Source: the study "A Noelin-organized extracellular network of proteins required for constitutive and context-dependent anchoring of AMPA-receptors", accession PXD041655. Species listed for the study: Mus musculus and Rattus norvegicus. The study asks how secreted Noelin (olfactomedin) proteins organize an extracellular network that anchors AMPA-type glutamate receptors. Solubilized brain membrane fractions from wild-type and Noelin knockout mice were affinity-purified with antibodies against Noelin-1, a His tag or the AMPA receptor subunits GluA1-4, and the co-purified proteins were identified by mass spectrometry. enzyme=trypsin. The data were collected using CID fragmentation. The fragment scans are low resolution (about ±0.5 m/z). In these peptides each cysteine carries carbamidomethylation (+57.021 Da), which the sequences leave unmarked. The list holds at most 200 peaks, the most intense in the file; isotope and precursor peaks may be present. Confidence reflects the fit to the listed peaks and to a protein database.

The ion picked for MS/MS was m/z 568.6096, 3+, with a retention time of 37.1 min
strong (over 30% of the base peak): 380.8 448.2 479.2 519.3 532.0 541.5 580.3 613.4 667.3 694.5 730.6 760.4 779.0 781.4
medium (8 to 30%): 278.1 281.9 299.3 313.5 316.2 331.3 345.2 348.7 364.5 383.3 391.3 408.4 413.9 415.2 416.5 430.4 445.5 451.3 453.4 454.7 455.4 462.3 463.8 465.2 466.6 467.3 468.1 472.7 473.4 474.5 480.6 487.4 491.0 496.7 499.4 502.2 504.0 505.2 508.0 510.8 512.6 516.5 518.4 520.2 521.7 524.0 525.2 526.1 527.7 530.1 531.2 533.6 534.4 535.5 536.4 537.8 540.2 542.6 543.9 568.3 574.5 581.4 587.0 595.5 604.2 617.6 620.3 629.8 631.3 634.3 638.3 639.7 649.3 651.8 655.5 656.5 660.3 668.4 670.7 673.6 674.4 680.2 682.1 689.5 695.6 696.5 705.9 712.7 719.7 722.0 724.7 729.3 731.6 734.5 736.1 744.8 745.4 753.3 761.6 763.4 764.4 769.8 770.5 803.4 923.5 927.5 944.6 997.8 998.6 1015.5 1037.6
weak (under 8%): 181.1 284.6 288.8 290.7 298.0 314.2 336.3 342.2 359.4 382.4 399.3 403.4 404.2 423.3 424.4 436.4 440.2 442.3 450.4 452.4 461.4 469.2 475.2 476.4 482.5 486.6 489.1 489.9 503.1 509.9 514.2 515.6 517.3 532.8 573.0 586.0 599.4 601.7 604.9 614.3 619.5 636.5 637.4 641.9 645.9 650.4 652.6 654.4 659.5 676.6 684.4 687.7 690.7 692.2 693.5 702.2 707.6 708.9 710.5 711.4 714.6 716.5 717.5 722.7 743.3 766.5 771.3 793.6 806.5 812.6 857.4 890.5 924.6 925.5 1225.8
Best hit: M[Oxidation]PPHPLAYNSTANFK
Certainty: very high
PTMs: oxidation on M1
Formula: C77H114N20O22S
Theoretical neutral mass: 1702.8137 Da
Explained intensity: 26%
Cleavages seen: 9 of 14
Assignments: 342.2 = b3, 380.8 = b7²⁺, 391.3 = y7²⁺, 462.3 = b8²⁺ or y4-NH3, 472.7 = y8²⁺, 479.2 = y4 or b4, 519.3 = b9²⁺, 580.3 = y5, 581.4 = y5 isotope, 613.4 = y11²⁺ or b11²⁺, 667.3 = y6, 668.4 = y6 isotope, 682.1 = y12²⁺, 705.9 = b13²⁺, 730.6 = y13²⁺, 760.4 = b7, 779.0 = y14²⁺, 781.4 = y7, 923.5 = b8, 924.6 = b8 isotope, 1015.5 = y9